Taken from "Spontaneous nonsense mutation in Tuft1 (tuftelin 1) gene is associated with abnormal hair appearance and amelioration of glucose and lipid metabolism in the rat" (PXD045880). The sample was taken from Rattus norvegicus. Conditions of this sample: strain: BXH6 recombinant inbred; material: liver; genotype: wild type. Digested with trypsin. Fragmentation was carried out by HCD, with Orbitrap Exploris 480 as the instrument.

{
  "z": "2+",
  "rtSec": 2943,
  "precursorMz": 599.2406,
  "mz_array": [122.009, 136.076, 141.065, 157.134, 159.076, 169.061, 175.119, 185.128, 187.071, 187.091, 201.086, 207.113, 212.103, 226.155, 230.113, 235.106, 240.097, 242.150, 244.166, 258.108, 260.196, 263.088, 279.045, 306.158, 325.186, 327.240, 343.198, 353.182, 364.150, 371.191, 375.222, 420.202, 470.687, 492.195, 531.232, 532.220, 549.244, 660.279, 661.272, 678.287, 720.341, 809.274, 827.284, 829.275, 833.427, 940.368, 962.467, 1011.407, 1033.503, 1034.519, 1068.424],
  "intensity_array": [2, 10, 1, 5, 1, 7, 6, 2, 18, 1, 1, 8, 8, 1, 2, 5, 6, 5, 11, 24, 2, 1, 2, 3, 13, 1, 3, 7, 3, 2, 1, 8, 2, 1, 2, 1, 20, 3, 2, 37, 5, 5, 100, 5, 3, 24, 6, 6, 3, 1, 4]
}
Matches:
#1 EGALC(mmts)EENMR | secure, 99%
Modifications: methylthio (MMTS) blocking on C5
Calculated monoisotopic mass: 1196.4624 Da
Error: +3.5 ppm
Intensity explained: 76%
Annotation: y1 (175.119), y2 (306.158), y3 (420.202), y4 (549.244), y5 (678.287), y6 (827.284), y7 (940.368), y7(2+) (470.687), y8 (1011.407), y9 (1068.424), b2 (187.071), b3 (258.108), b4 (371.191), y4-H2O (531.232), y4-NH3 (532.220), y5-H2O (660.279), y6-H2O (809.274), b2-H2O (169.061), b3-H2O (240.097), b4-H2O (353.182), a2 (159.076), a3 (230.113), a4 (343.198), int(AL-CO) (157.134), int(AL) (185.128), int(GAL) (242.150), int(LC(mmts)) (263.088), int(C(mmts)E) (279.045)
Further peaks fit a co-eluting peptide: YAELSEEDLK (2+), giving b2 (235.106), y2 (260.196), b3 (364.150), y3 (375.222), y6 (720.341), y7 (833.427), y8 (962.467), y9 (1033.503)